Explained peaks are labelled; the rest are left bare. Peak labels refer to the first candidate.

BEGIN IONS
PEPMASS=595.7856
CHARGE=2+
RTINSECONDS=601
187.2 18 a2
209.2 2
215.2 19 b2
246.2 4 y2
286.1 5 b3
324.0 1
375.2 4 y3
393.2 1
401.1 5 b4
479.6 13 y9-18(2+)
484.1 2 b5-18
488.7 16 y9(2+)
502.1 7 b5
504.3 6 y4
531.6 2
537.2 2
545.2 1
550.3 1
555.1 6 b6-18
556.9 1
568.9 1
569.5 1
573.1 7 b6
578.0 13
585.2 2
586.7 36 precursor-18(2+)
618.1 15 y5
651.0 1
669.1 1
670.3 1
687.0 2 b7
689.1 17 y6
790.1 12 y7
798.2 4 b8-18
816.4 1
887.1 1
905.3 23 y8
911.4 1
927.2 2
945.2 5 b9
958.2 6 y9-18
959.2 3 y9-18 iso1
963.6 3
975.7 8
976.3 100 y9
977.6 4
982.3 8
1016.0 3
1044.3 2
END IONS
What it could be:
1. TIADTANEEAR - firm
Modified residues: none
Share of listed intensity explained: 84%
Backbone bonds with an ion: 8 of 10
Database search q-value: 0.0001
Measured neutral mass: 1189.557 Da

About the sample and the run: Peptides were produced with trypsin as the protease. The instrument was Orbitrap Fusion Lumos, and the fragmentation method was CID. Low-resolution MS/MS; allow 0.5 m/z on fragment masses.